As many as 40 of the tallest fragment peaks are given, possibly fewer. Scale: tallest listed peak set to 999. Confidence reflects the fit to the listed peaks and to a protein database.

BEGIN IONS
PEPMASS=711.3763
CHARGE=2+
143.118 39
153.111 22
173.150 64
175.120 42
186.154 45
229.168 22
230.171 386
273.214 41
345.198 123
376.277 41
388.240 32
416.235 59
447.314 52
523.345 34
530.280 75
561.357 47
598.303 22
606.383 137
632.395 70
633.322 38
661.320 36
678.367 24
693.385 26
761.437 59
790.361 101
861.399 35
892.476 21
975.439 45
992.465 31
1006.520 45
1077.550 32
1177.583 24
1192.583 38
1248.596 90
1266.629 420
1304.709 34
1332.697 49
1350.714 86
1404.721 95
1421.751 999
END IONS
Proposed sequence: [+229.1629]-DANMEANK[+229.1629]A [99%]
Modified residues: a TMT 6/10/11-plex tag on the N-terminus and a TMT 6/10/11-plex tag on K8; Chemical formula: C53[13C]8H102N14[15N]2O20S; Monoisotopic mass: 1420.7386 Da; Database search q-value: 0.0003; Source protein: Malic enzyme (NADP) (maeB, Q0KCX7); Precursor neutral mass: 1420.738 Da; Peptide ends: one end was not made by the enzyme; Residues the ladder does not order: none
Explained peaks:
tag ion 230.171
b1 345.198
a2 388.240
b2 416.235
y2 447.314
b3 530.280
y3 561.357
y4 632.395
a4 633.322
b4 661.320
y5 761.437
b5 790.361
b6 861.399
y6 892.476
b7 975.439
y7 1006.520
y8 1077.550
a8 1304.709
b8 1332.697
p 1421.751

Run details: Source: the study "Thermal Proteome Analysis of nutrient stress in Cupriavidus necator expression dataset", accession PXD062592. Derived from Cupriavidus necator H16. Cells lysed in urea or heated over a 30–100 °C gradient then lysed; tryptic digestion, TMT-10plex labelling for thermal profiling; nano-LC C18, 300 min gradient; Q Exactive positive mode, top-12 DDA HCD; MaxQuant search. Digestion was done with trypsin. Measured on Q Exactive. The software merged each recognised isotope cluster into one peak at charge 1.